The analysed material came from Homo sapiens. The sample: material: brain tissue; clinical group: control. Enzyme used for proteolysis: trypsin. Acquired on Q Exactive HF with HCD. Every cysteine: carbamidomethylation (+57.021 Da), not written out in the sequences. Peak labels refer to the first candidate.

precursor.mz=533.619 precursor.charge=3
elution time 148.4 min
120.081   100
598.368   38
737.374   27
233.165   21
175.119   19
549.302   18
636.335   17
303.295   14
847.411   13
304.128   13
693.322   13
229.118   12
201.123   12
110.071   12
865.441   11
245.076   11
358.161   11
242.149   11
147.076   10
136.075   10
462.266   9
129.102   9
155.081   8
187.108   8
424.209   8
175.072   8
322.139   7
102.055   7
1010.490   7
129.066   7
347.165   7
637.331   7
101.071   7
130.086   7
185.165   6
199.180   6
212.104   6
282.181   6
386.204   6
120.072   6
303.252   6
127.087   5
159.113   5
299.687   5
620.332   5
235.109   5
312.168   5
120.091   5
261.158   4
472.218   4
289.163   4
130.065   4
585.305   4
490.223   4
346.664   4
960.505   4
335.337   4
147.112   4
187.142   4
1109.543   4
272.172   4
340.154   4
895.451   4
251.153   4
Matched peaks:
- 175.119: y1
- 462.266: y4
- 549.302: y5
- 636.335: y6
- 737.374: y7
- 865.441: y8
- 175.072: b2
- 322.139: b3
- 847.411: y8-H2O
- 424.209: y8-H2O²⁺
- 960.505: y9-H2O
- 304.128: b3-H2O
- 147.076: a2
- 159.113: internal SV-CO
- 187.108: internal SV
- 201.123: internal IS
- 233.165: internal FI-CO
- 235.109: internal SF
- 242.149: internal LQ
- 261.158: internal FI
- 101.071: Imm-Q
- 120.081: Imm-F
Proposed peptides:
1) SSFISVLQTSSSSLR, almost certain
Modified residues: none; Calculated mass: 1597.8312 Da; Explained intensity: 53%; Bond coverage: 8 of 14; From protein: CD82 antigen (CD82, P27701); Residues: 39-53; Species: Homo sapiens; Measured neutral mass: 1597.835 Da; Order not shown by the fragments: I4-L7, S12-L14